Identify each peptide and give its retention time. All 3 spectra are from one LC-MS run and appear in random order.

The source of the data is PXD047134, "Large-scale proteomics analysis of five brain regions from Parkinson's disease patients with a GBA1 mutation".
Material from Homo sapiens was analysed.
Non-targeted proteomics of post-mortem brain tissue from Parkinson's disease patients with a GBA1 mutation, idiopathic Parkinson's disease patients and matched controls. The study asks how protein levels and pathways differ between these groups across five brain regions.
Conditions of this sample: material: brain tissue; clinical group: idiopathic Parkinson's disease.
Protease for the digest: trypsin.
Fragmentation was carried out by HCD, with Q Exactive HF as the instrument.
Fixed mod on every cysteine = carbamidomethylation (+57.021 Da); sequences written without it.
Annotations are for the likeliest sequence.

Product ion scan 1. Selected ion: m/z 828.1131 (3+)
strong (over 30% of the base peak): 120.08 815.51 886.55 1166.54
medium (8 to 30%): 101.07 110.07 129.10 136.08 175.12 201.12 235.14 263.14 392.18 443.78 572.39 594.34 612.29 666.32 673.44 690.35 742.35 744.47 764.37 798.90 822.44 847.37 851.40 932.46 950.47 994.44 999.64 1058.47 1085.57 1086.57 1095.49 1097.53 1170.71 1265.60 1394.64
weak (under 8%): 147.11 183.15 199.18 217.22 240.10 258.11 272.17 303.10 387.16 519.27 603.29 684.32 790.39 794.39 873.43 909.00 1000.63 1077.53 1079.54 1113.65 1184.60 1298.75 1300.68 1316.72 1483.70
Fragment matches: {"175.12": "y_1 +R", "572.39": "y_5", "673.44": "y_6 +T", "744.47": "y_7 +A", "815.51": "y_8 +A", "886.55": "y_9 +A", "443.78": "y_9(2+)", "999.64": "y_10 +I", "1113.65": "y_11 +N", "1170.71": "y_12 +G", "1298.75": "y_14 +GA", "909.00": "y_20(2+)", "258.11": "b_2 +EQ", "666.32": "b_6", "851.40": "b_9 +GGA", "950.47": "b_10 +V", "1097.53": "b_11 +F", "1483.70": "b_16", "742.35": "b_16(2+)", "798.90": "b_17(2+) +I", "240.10": "b_2-H2O", "932.46": "b_10-H2O", "1079.54": "b_11-H2O", "612.29": "b_13-H2O(2+)", "790.39": "b_17-NH3(2+)", "822.44": "precursor-NH3(3+)", "101.07": "Q immonium", "110.07": "H immonium", "120.08": "F immonium"}
Ranked matches:
  EQASHLGGAVFSGAGNIAAATGLVKR [secure, 99%]
Likely also present: VYEVATFYTMYNR/2 at m/z 828.89, with b_2 263.14, b_3 392.18, y_5 684.32, y_6 847.37, y_8 1095.49, y_9 1166.54, y_10 1265.60, y_11 1394.64
RT: 131.6 min

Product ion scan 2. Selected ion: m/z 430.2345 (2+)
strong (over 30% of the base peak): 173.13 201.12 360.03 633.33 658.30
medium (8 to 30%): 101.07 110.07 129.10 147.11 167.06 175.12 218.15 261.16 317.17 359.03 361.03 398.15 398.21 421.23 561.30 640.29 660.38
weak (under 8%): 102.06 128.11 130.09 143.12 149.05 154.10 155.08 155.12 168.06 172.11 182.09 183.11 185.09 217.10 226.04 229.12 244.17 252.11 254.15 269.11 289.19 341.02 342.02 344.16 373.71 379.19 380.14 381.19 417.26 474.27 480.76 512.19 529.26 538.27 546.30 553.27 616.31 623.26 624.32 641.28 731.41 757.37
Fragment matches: {"147.11": "y_1 +K", "218.15": "y_2 +A", "289.19": "y_3 +A", "474.27": "y_5 +GQ", "561.30": "y_6 +S", "731.41": "y_8 +AV", "129.10": "y_1-H2O", "130.09": "y_1-NH3", "201.12": "y_2-NH3", "182.09": "b_2-H2O", "553.27": "b_6-H2O", "624.32": "b_7-H2O", "101.07": "a_1", "172.11": "a_2", "421.23": "precursor-H2O(2+)", "344.16": "internal SGQA"}
Ranked matches:
  QAVSGQAAK [secure, 99%]
Likely also present: TVEMHNK/2 at m/z 429.71, with y_2 261.16, y_3 398.21, y_4 529.26, y_5 658.30, y_6 757.37
RT: 14.9 min

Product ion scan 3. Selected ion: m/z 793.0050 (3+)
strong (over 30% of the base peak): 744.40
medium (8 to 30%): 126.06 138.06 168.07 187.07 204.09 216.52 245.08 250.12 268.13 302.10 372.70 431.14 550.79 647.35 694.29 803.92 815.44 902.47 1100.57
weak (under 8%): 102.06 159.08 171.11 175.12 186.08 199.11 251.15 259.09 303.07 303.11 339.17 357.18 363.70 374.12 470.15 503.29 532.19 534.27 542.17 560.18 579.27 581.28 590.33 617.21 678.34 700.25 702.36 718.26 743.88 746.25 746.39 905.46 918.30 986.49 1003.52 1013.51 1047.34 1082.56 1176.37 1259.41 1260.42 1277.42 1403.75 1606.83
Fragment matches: {"175.12": "y_1 +R", "503.29": "y_5", "590.33": "y_6 +S", "647.35": "y_7 +G", "744.40": "y_8 +P", "372.70": "y_8(2+)", "815.44": "y_9 +A", "902.47": "y_10 +S", "1003.52": "y_11 +T", "1100.57": "y_12 +P", "550.79": "y_12(2+)", "187.07": "b_2 +DA", "302.10": "b_3 +D", "431.14": "b_4 +E", "560.18": "b_5 +E", "617.21": "b_6 +G", "746.25": "b_7 +E", "918.30": "b_9 +GD", "1047.34": "b_10 +E", "1176.37": "b_11 +E", "1277.42": "b_12 +T", "363.70": "y_8-H2O(2+)", "986.49": "y_11-NH3", "1082.56": "y_12-H2O", "542.17": "b_5-H2O", "1259.41": "b_12-H2O", "159.08": "a_2", "532.19": "a_5", "718.26": "a_7", "171.11": "internal TP-CO", "199.11": "internal TP", "245.08": "internal DE", "259.09": "internal EE", "357.18": "internal PTSA", "374.12": "internal DEE", "102.06": "E immonium", "1260.42": "b_12-H2O 13C"}
Ranked matches:
  DADEEGEGDEETPTSAPGSSLAGR [secure, 99%]
RT: 63.0 min